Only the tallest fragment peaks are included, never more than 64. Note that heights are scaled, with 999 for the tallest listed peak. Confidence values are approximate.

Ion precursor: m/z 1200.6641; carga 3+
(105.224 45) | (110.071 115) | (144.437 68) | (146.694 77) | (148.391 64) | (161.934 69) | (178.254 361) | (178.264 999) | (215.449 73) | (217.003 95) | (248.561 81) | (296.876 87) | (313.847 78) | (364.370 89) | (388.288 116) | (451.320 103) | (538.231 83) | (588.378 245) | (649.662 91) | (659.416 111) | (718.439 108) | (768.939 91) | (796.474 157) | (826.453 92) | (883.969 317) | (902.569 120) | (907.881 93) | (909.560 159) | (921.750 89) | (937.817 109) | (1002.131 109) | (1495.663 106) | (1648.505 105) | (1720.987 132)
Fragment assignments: immonium H at 110.071 | y1 at 451.320 | y2 at 588.378 | y3 at 659.416 | b4 at 718.439 | b13^2+ at 768.939 | y4 at 796.474 | b14^2+ at 826.453 | b15^2+ at 883.969 | b6 at 902.569 | y5 at 909.560 | y14 at 1720.987
Sequence: (+304.21)-KVADALANAAGHLDDLPGALSALSDLHAHK(+304.21)
Chance of being right: 65%
Could also be: K(+304.21)VADALANAAGHLDDLPGALSALSDLHAHK(+304.21) (25%)
Too few site-determining ions to place the modification firmly.

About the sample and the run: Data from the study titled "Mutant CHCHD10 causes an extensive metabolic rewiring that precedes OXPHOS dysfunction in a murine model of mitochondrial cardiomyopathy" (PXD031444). The sample is from Mus musculus. Conditions of this sample: material: heart. The digest was prepared with trypsin. Fragmentation by HCD; spectra measured on Orbitrap Fusion Lumos.